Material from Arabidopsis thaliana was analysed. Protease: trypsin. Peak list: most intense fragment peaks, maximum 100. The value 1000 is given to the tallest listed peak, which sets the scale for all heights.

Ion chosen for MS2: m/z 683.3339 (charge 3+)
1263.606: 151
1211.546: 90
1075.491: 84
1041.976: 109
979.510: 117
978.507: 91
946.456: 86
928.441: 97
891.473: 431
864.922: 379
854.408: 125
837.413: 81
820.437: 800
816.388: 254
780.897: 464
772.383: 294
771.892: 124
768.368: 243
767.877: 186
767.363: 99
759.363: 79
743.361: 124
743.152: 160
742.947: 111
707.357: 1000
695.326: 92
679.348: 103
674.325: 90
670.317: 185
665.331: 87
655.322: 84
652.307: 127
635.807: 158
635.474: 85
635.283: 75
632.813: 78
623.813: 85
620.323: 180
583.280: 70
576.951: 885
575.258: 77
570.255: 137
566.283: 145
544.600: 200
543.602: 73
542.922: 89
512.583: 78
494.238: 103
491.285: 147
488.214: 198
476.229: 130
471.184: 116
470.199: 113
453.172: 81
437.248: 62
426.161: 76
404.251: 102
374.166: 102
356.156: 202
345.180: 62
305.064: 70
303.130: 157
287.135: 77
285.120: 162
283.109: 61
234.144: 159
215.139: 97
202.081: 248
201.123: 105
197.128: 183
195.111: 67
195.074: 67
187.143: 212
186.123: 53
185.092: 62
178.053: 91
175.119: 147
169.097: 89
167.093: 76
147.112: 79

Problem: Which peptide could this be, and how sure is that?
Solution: SNTANPSLGNNSALSESGLSK
Reliability: very high

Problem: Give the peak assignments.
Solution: 707.357: y7; 820.437: y8; 780.897: y16^2+; 891.473: y9; 864.922: y18-NH3^2+; 772.383: y16-NH3^2+; 202.081: b2; 356.156: b4-H2O; 488.214: b5; 620.323: y6; 285.120: b3-H2O; 234.144: y2; 303.130: b3; 1263.606: y13; 491.285: y5; 771.892: y16-H2O^2+; 471.184: b5-NH3; 470.199: b5-H2O; 201.123: internal SL; 374.166: b4; 404.251: y4; 767.363: b8-H2O; 978.507: y10; 1211.546: b13-NH3; 147.112: y1; 287.135: internal NTA; 583.280: internal PSLGNN; 185.092: internal PS; 345.180: y7-H2O^2+

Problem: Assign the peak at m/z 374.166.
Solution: Peak m/z 374.166 -> b4: the first 4 residues (SNTA), charge 1+.

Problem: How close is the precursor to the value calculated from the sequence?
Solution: Error in ppm: -0.9 (calculated m/z 683.3345).

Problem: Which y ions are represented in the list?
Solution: y1, y2, y4, y5, y6, y7, y8, y9, y10, y13 and y16.

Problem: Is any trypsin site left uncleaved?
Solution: No, none.